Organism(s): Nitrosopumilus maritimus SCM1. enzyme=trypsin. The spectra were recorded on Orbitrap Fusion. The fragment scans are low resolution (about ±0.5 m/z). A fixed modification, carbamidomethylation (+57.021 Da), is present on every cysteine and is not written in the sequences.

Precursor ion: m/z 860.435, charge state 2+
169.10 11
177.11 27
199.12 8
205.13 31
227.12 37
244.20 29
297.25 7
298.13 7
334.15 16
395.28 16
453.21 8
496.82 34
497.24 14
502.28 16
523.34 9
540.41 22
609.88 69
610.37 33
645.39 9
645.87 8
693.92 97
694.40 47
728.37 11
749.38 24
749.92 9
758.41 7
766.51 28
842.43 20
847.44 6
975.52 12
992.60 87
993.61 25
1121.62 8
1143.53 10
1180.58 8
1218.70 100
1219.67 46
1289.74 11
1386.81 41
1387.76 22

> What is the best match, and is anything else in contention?
1. GFEPAPEPEPEPAKPK (confident, 99%)

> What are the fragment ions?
{"a2+": 177.11, "b2+": 205.13, "y2+": 244.20, "b3+": 334.15, "y9++": 496.82, "b5+": 502.28, "y5-NH3+": 523.34, "y5+": 540.41, "y11++": 609.88, "y12++": 645.39, "y13++": 693.92, "b7+": 728.37, "y7-NH3+ or y14-H2O++": 749.38, "y14++": 758.41, "y7+": 766.51, "y9-NH3+": 975.52, "y9+": 992.60, "y9+ 13C": 993.61, "y10+": 1121.62, "b11+": 1180.58, "y11+": 1218.70, "y11+ 13C": 1219.67, "y12+": 1289.74, "y13+": 1386.81, "y13+ 13C": 1387.76}

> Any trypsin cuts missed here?
Missed cleavages: none.